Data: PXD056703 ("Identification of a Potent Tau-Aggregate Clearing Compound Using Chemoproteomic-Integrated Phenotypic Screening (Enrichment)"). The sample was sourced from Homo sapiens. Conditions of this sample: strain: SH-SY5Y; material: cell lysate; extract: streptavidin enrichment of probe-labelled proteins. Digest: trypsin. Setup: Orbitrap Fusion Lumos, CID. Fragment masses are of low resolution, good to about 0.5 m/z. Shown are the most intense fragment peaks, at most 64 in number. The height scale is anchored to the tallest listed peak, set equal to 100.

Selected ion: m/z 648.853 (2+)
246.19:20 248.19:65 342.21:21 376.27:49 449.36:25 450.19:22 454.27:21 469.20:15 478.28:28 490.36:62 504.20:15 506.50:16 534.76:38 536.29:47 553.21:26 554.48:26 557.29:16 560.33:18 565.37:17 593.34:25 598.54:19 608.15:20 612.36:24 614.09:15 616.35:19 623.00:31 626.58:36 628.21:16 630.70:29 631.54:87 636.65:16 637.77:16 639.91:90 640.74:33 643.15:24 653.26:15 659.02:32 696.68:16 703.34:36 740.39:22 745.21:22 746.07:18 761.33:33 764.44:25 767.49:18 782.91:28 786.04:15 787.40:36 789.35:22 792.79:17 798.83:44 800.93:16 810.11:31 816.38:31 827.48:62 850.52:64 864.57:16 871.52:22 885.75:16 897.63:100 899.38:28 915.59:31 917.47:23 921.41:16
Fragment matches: 342.21 [b3+], 376.27 [y1+], 478.28 [y6++], 490.36 [y2+], 534.76 [y7++], 557.29 [b5+], 639.91 [precursor-H2O++], 653.26 [y3+], 740.39 [y4+], 789.35 [b7-H2O+], 827.48 [y5+], 921.41 [b8+]
Match: DLLQSSYNK[TMT6plex]
How sure: high
Modified residues: a TMT 6/10/11-plex tag on K9 | Elemental formula: C54[13C]4H94N13[15N]O19 | Backbone bonds with an ion: 7 of 8 | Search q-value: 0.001 | Species: Homo sapiens